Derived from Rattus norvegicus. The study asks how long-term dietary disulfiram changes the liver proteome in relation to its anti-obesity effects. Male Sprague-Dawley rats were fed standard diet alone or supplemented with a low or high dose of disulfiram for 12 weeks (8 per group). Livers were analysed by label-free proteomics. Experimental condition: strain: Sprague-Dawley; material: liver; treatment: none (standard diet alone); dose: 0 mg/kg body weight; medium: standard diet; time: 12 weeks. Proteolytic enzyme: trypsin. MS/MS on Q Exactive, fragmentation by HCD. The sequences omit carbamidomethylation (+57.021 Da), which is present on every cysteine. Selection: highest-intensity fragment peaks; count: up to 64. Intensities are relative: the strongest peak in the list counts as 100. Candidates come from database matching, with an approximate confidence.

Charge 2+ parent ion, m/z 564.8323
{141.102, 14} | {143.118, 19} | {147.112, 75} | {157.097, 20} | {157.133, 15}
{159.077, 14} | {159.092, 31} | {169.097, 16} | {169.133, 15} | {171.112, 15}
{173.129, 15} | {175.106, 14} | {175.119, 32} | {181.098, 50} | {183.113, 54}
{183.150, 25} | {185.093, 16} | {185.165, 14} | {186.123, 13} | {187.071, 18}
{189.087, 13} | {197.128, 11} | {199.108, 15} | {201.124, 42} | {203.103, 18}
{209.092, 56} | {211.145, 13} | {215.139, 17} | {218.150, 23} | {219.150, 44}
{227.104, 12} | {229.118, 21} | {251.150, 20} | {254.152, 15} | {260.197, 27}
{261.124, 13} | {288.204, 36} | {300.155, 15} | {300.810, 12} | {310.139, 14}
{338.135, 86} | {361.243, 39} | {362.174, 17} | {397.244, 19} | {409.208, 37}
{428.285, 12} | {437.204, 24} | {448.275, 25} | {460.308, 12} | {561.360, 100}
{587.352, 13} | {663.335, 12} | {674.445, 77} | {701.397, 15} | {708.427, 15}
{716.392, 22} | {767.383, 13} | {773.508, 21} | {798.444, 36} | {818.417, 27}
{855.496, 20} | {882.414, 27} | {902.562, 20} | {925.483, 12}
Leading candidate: EPEVITVTLK - 99%
PTMs: none; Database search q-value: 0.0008; Neutral mass: 1127.650 Da; Order taken from the database: E1-P2
Ions assigned: 147.112 -> y1 | 260.197 -> y2 | 361.243 -> y3 | 460.308 -> y4 | 561.360 -> y5 | 674.445 -> y6 | 773.508 -> y7 | 902.562 -> y8 | 227.104 -> b2 | 209.092 -> b2-H2O | 338.135 -> b3-H2O | 437.204 -> b4-H2O | 199.108 -> a2